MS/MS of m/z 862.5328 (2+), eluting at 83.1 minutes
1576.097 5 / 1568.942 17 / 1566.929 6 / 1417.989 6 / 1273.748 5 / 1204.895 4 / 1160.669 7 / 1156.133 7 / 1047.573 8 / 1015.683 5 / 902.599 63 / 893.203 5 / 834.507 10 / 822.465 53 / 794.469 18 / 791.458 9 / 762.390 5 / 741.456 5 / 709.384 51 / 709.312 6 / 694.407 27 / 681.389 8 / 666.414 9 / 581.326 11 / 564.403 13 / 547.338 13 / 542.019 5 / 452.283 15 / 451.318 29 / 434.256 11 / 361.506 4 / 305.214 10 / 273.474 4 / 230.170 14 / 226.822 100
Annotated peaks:
mz,ion
451.318,y1
564.403,y2
902.599,y5
1015.683,y6
452.283,b1
581.326,b2
709.384,b3
822.465,b4
1047.573,b6
1160.669,b7
1273.748,b8
681.389,a3
794.469,a4
305.214,whole tag
Possible identities:
- (tmtpro)-FEQIPQILK(tmtpro) | 0.99
Monoisotopic mass: 1723.0529 Da
Error: -1.1 ppm
Share of listed intensity explained: 52%
Backbone bonds with an ion: 7 of 8

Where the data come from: Digestion enzyme: trypsin. Mass spectrometer used: Orbitrap Fusion Lumos.